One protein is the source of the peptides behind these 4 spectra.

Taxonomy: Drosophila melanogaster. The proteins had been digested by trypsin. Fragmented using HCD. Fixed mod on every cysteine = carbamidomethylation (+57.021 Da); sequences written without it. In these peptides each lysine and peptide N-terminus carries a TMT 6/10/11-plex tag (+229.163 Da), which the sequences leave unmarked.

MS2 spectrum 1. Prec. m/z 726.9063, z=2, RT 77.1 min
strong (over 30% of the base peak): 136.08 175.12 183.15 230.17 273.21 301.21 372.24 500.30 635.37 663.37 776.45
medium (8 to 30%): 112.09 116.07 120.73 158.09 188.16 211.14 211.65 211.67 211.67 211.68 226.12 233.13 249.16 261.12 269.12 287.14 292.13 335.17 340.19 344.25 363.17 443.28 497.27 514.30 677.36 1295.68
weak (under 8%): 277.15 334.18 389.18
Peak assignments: imm R-17 112.09, imm Y 136.08, y1-17 158.09, y1 175.12, int PL-28 183.15, int PL 211.14, intact tag 230.17, int YP-28 233.13, int YL-28 249.16, int YP 261.12, a1 273.21, int YL 277.15, y2-17 287.14, int AGY 292.13, b1 301.21, int GYL 334.18, int PLE 340.19, a2 344.25, int AAGY 363.17, b2 372.24, b3 443.28, y4-17 497.27, b4 500.30, y4 514.30, a5 635.37, b5 663.37, y5 677.36, b6 776.45
Best match: AAAGYLYPLER (confident)

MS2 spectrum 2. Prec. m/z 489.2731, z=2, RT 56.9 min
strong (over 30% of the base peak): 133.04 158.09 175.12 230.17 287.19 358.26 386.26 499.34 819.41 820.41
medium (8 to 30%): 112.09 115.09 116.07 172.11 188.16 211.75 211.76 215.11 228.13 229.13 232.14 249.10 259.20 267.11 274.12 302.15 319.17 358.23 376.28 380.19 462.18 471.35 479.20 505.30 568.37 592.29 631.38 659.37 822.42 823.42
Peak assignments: imm R-17 112.09, imm C(cam) 133.04, y1-17 158.09, y1 175.12, y2-17 215.11, intact tag 230.17, y2 232.14, a1 259.20, int LC 274.12, b1 287.19, y3-17 302.15, y3 319.17, a2 358.26, b2 386.26, y4-17 462.18, a3 471.35, y4 479.20, b3 499.34, y5 592.29, a4 631.38, b4 659.37
Best match: GVLCSGR (confident)

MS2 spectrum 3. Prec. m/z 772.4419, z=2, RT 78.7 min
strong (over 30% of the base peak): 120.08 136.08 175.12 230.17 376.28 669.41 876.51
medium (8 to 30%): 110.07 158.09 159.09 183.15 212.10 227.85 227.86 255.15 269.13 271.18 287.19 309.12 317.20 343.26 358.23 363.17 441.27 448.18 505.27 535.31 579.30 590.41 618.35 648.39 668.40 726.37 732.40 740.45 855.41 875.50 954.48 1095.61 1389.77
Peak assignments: imm F 120.08, intact tag 230.17, b1 317.20, y1 376.28, b3 579.30, y3 590.41, b4 726.37, b5 855.41, b6 954.48
Best match: SFDFEVTLK (confident)

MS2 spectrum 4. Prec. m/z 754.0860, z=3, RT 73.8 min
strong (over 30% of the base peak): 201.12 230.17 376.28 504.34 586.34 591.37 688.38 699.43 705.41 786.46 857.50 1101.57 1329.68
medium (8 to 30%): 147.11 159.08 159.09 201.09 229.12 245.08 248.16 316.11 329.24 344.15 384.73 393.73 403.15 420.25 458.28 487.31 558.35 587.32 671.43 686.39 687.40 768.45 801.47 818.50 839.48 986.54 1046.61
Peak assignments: int SA 159.08, int AE 201.09, int IS 201.12, int DI 229.12, intact tag 230.17, int ED 245.08, int AED 316.11, b1 329.24, int DID 344.15, y1 376.28, int SAED 403.15, b2 458.28, y2-17 487.31, y2 504.34, a3 558.35, b3 586.34, y3 591.37, a4 671.43, y4-18 687.40, y4-17 688.38, b4 699.43, y4 705.41, b5-18 768.45, b5 786.46, y5-17 801.47, y5 818.50, b6-18 839.48, b6 857.50, b7 986.54, y7 1046.61, b8 1101.57, b10 1329.68
Best match: VEQISAEDIDLINSQK (confident)

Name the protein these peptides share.
FACT complex subunit Ssrp1 (Ssrp, Q05344).

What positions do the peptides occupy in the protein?
GVLCSGR (16-22), VEQISAEDIDLINSQK (40-55), AAAGYLYPLER (347-357), SFDFEVTLK (388-396).

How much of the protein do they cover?
43 of 723 residues, which is 6%.